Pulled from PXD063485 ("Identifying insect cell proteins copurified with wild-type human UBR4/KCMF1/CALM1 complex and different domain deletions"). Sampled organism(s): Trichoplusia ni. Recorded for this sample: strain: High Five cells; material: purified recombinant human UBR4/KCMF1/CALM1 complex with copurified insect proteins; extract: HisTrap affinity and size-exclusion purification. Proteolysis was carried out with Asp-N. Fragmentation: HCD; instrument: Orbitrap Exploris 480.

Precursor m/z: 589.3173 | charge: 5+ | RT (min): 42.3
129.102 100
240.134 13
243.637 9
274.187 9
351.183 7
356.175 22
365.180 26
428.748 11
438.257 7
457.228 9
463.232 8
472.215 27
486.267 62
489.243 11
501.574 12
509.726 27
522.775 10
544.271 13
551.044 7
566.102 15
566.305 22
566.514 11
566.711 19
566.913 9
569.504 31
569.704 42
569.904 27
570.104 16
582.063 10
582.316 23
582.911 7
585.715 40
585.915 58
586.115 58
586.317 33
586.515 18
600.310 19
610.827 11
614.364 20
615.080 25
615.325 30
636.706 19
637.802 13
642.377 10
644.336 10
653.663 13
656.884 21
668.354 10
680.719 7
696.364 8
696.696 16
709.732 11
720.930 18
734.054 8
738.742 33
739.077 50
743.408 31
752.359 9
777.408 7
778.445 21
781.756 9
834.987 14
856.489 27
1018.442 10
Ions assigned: 243.637 (y4^2), 274.187 (y2), 356.175 (b6-H2O^2), 365.180 (b6^2), 428.748 (y7^2), 438.257 (y11^3), 463.232 (b12^3), 472.215 (b4), 486.267 (y4), 501.574 (b13^3), 509.726 (b9^2), 544.271 (b14^3), 585.715 (prec-H2O^5), 585.915 (prec-NH3^5), 586.115 (prec-NH3^5 iso1), 586.317 (prec-NH3^5 iso2), 586.515 (prec-NH3^5 iso3), 600.310 (b5), 614.364 (y5), 637.802 (b11^2), 642.377 (y16^3), 653.663 (b17^3), 656.884 (y11^2), 680.719 (y17^3), 696.364 (b18^3), 696.696 (b18^3 iso1), 709.732 (y18^3), 720.930 (y12^2), 734.054 (b19^3), 738.742 (y19^3), 739.077 (y19^3 iso1), 743.408 (y6), 778.445 (y13^2), 781.756 (y20^3), 834.987 (y14^2), 856.489 (y7), 1018.442 (b9)
Candidate peptides: {"DRAEKESSDQKLDKTNIKIEKPDRV": 0.99}
Mods: none
Chemical formula: C123H212N38O45
Precursor mass error: +1.1 ppm
Matched intensity: 61%
Bonds covered: 16 of 24
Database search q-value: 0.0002
Protein: Uncharacterized protein LOC113496134 (LOC113496134, A0A7E5VRY9)
Protein positions: 918-942
Observed mass: 2941.550 Da
Order not shown by the fragments: D1-E4, Q10-K11, T15-I17, P22-D23, R24-V25